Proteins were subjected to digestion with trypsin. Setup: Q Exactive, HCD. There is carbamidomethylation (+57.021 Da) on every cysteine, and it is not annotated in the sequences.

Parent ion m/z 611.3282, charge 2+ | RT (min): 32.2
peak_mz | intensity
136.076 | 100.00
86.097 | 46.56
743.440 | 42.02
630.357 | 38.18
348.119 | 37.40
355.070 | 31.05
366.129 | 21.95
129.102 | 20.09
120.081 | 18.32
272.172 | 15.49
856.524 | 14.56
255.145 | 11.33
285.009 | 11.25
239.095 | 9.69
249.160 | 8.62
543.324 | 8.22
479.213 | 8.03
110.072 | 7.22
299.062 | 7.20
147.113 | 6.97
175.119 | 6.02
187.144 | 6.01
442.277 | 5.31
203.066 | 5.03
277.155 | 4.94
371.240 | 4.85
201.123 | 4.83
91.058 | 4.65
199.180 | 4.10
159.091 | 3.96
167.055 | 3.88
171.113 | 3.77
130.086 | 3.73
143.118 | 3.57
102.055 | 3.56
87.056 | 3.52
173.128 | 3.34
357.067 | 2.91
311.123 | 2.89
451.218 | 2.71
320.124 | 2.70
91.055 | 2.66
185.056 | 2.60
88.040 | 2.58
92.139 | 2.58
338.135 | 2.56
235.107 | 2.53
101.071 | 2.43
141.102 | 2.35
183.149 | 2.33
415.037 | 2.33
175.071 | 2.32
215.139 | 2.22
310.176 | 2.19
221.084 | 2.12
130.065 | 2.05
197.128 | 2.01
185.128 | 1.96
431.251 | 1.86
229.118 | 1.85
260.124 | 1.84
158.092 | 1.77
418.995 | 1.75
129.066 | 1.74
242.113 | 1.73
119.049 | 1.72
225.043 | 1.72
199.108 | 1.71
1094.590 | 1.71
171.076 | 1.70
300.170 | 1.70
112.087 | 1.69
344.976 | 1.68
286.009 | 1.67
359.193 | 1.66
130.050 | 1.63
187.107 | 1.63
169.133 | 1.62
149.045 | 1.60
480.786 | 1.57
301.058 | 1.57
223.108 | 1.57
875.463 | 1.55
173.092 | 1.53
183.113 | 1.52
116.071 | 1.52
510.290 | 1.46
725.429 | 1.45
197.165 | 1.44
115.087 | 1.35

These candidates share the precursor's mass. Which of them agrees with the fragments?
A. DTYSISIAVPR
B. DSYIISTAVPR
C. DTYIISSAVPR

Option: B; peptide: DSYIISTAVPR. Matched b and y ions by option: 4 for A, 11 for B and 4 for C.

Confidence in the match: 0.99
Annotated peaks: 175.119 = y_1, 272.172 = y_2, 371.240 = y_3, 442.277 = y_4, 543.324 = y_5, 630.357 = y_6, 743.440 = y_7, 856.524 = y_8, 203.066 = b_2, 366.129 = b_3, 479.213 = b_4, 158.092 = y_1-NH3, 255.145 = y_2-NH3, 725.429 = y_7-H2O, 185.056 = b_2-H2O, 348.119 = b_3-H2O, 88.040 = a_1, 175.071 = a_2, 338.135 = a_3, 451.218 = a_4, 143.118 = internal-AV-CO, 169.133 = internal-VP-CO, 171.113 = internal-AV, 173.092 = internal-TA, 173.128 = internal-IS-CO, 183.113 = internal-IS-H2O, 197.128 = internal-VP, 201.123 = internal-IS, 242.113 = internal-STA-H2O, 249.160 = internal-YI-CO, 260.124 = internal-STA, 277.155 = internal-YI, 359.193 = internal-STAV, 86.097 = Imm-L/I, 112.087 = Imm-R-NH3, 136.076 = Imm-Y